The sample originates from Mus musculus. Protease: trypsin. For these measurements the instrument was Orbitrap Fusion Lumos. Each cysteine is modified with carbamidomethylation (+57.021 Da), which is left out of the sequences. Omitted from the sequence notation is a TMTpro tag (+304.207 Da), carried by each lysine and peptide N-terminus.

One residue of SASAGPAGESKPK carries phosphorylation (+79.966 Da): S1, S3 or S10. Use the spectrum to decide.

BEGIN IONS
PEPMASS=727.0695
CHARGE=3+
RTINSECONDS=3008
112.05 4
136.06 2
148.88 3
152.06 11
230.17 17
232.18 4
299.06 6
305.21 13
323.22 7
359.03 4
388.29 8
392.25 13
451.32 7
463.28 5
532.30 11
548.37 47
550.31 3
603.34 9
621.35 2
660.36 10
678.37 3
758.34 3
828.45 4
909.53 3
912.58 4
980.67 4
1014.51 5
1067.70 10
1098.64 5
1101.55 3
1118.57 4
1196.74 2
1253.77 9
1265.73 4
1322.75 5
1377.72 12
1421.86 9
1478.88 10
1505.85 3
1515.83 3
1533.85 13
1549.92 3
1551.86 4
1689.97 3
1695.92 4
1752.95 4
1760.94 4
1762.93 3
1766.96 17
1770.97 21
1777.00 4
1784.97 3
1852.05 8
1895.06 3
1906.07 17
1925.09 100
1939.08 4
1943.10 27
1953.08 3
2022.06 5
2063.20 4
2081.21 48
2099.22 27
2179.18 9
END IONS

The evidence from b1 at 392.25 and b2 at 463.28 fits S3 and not S1. The site that agrees with y4 at 1067.70, y8 at 1421.86 and y9 at 1478.88 is S3 and not S10. The modified site is S3, giving SAS[Phospho]AGPAGESKPK.

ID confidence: 99%
Marked peaks:
m/z 451.32: y1 +K
m/z 548.37: y2 +P
m/z 980.67: y3 +K
m/z 1067.70: y4 +S
m/z 1196.74: y5 +E
m/z 1253.77: y6 +G
m/z 1421.86: y8 +PA
m/z 1478.88: y9 +G
m/z 1549.92: y10 +A
m/z 392.25: b1 +S
m/z 463.28: b2 +A
m/z 758.34: b5 +S[Phospho]AG
m/z 1689.97: y12-H3PO4
m/z 532.30: b3-H3PO4
m/z 603.34: b4-H3PO4
m/z 660.36: b5-H3PO4
m/z 828.45: b7-H3PO4
m/z 1014.51: b9-H3PO4
m/z 1101.55: b10-H3PO4
m/z 1533.85: b11-H3PO4
m/z 2179.18: p
m/z 305.21: intact tag